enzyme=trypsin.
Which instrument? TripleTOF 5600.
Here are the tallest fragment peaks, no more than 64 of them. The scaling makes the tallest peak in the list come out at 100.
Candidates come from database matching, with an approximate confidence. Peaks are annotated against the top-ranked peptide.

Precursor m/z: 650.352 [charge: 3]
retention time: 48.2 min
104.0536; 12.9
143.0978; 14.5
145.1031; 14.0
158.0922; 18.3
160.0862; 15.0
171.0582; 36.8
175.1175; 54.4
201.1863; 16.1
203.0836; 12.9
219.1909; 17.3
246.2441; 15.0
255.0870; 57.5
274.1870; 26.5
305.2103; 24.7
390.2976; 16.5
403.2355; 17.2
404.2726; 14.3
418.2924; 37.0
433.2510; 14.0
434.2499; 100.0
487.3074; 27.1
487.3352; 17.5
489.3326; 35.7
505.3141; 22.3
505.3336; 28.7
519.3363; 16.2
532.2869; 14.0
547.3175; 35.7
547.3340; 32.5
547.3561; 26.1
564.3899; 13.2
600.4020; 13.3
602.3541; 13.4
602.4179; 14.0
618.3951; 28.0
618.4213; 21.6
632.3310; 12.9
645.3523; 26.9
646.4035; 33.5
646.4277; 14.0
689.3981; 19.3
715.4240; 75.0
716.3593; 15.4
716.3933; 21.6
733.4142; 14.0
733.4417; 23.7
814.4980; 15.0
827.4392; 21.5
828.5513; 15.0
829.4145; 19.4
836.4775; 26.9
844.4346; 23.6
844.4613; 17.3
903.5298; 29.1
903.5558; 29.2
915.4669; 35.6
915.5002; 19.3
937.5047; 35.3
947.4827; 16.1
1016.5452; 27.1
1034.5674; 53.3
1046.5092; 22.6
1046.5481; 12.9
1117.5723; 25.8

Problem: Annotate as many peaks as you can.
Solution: [(175.1175, "y1 +R"), (274.1870, "y2 +V"), (403.2355, "y3 +E"), (645.3523, "y5 +LE"), (716.3933, "y6 +A"), (844.4613, "y7 +Q"), (915.5002, "y8 +A"), (1046.5481, "y9 +M"), (1117.5723, "y10 +A"), (434.2499, "b1 +(+304.21)-E"), (547.3340, "b2 +I"), (646.4035, "b3 +V"), (733.4417, "b4 +S"), (903.5558, "b6 +VA"), (1034.5674, "b7 +M"), (158.0922, "y1-NH3"), (827.4392, "y7-NH3"), (715.4240, "b4-H2O"), (814.4980, "b5-H2O"), (519.3363, "a2"), (618.4213, "a3"), (203.0836, "internal AM"), (104.0536, "immonium M"), (305.2103, "tag ion")]

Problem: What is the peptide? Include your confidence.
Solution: (+304.21)-EIVSVAMAQALEEVR (good, 90%)